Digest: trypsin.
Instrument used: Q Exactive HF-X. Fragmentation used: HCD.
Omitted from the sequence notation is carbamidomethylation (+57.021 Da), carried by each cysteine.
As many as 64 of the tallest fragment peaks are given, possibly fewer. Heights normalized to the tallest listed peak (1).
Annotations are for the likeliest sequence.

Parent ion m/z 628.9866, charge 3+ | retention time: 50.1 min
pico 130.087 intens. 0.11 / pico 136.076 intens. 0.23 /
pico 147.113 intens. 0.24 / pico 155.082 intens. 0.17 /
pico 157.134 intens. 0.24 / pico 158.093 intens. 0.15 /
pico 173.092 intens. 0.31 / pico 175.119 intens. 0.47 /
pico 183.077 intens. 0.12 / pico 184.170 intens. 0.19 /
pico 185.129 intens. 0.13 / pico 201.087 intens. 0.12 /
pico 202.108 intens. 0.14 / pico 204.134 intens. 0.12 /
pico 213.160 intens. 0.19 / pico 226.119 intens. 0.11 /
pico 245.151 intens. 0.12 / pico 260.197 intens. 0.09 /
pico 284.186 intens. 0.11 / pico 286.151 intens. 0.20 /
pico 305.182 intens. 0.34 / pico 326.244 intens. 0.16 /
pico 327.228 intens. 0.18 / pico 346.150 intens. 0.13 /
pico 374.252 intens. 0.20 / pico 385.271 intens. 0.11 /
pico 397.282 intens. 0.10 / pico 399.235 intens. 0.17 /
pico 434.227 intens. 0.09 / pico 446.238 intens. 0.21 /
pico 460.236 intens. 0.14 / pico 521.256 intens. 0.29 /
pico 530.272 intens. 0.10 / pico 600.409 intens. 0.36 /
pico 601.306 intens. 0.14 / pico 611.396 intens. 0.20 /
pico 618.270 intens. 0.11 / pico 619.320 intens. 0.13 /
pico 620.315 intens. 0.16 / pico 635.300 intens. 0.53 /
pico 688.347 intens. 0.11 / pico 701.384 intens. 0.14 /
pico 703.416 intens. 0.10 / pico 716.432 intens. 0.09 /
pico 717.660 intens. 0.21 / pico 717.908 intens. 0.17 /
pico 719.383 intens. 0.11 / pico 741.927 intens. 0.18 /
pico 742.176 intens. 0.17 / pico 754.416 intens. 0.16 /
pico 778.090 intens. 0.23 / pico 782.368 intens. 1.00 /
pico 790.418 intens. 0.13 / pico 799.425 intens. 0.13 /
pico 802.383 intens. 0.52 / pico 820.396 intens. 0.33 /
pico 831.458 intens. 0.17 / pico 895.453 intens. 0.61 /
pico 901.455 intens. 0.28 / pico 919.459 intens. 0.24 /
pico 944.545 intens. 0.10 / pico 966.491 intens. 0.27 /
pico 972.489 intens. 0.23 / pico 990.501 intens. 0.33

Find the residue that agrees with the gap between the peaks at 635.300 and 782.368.
The residue mass of phenylalanine (F) is 147.068, which matches the gap of 147.068.

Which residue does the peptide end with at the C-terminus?
That is lysine (K).

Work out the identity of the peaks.
130.087: y1-NH3; 147.113: y1; 157.134: internal AI-CO; 173.092: a2; 183.077: b2-H2O; 185.129: internal AI; 201.087: b2; 204.134: y2; 305.182: y3; 434.227: y4; 446.238: internal AIFN; 460.236: b9++; 521.256: y5; 530.272: b5-H2O; 601.306: b6-H2O; 618.270: y6-NH3; 619.320: b6; 620.315: internal PIHASN; 635.300: y6; 688.347: b7-H2O; 782.368: y7; 802.383: b8-H2O; 820.396: b8; 895.453: y8; 901.455: b9-H2O; 919.459: b9; 966.491: y9; 972.489: b10-H2O; 990.501: b10

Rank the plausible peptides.
1. EAPIHASNVAIFNSETGK - 99%